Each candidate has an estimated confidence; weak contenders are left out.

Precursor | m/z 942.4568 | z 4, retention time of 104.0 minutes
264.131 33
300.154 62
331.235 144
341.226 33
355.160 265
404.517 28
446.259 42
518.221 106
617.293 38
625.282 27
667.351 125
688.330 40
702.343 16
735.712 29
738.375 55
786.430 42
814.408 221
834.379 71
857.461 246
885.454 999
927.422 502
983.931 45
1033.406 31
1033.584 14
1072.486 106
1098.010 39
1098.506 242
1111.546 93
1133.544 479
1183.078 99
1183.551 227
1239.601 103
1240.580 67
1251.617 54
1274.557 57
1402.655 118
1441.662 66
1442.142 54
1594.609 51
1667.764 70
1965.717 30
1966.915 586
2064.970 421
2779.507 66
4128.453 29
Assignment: ALRDPNFAPEQYVAEVLGEATEDEIRDYEDALK
Confidence: 99%
Elemental formula: C165H252N42O59 | Monoisotopic mass: 3765.8010 Da | Explained intensity: 74% | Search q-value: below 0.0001 | Protein: Exocyst complex component EXO84 (SMACR_04757, A0A8S9A5E9) | Location: 132-164 | Species: Sordaria macrospora | Order taken from the database: A1-R3, D4-N6, P9-E10, E15-V16, G18-E19, A20-D23, E24-D27, Y28-E29, A31-K33
Peak annotations:
int. VAE 300.154
y3 331.235
b3 341.226
int. PEQ 355.160
y4 446.259
int. PEQY 518.221
int. PEQYV 617.293
b6 667.351
int. PEQYVA 688.330
y6 738.375
b7 814.408
y14^2+ 834.379
a8 857.461
b8 885.454
y16^2+ 927.422
y19^2+ 1098.010
b10 1111.546
y20^2+ 1133.544
y21^2+ 1183.078
b11 1239.601
y10 1251.617
b12 1402.655
y25^2+ 1441.662
y14 1667.764
y17 1966.915

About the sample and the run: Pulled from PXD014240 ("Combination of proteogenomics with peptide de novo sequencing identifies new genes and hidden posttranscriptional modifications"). Sample from Sordaria macrospora. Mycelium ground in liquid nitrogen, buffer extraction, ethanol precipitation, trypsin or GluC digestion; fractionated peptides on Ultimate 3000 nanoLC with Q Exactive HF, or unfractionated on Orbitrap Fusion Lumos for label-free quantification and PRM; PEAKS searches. Conditions of this sample: strain: R19027 (wild type); genotype: wild type; genome: PRJNA391581; material: mycelium; time: 7 days; medium: BMM liquid medium; method: trypsin digestion, pH 8. Digestion protease: trypsin.